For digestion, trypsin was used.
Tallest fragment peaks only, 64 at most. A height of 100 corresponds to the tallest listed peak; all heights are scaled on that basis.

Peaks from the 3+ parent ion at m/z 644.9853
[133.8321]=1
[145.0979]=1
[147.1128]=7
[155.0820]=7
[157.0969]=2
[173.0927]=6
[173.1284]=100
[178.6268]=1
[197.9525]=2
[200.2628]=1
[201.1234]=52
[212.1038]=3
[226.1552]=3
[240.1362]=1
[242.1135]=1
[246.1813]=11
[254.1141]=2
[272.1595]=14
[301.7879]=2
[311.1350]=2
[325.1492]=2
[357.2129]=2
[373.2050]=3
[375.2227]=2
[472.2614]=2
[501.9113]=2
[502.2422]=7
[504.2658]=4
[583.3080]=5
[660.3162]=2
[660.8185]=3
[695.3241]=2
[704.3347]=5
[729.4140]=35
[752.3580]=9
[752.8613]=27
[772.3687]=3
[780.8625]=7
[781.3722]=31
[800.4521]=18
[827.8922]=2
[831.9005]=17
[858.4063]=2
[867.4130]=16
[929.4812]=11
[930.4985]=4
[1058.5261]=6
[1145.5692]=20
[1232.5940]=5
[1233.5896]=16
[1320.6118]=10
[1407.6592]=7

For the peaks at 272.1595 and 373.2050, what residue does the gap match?
It works out to 101.0455, which fits threonine (T) (residue mass 101.0477).

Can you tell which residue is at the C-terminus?
Residue: lysine (K).

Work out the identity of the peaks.
m/z 145.0979: int(AT-CO)
m/z 147.1128: y1
m/z 155.0820: int(GP)
m/z 173.0927: int(AT)
m/z 173.1284: a2
m/z 201.1234: b2
m/z 226.1552: int(PK)
m/z 242.1135: int(GPS)
m/z 246.1813: y2
m/z 272.1595: b3
m/z 357.2129: y3-H2O
m/z 373.2050: b4
m/z 375.2227: y3
m/z 504.2658: y4
m/z 583.3080: int(PKEEV)
m/z 660.3162: y12++
m/z 695.3241: y13-NH3++
m/z 729.4140: y6
m/z 752.3580: y14++
m/z 772.3687: y15-NH3++
m/z 780.8625: y15++
m/z 800.4521: y7
m/z 858.4063: y17-NH3++
m/z 929.4812: y8
m/z 1058.5261: y9
m/z 1145.5692: y10
m/z 1232.5940: y11

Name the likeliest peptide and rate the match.
SLATGPSSSSEEAPKEEVK
Match confidence: 0.99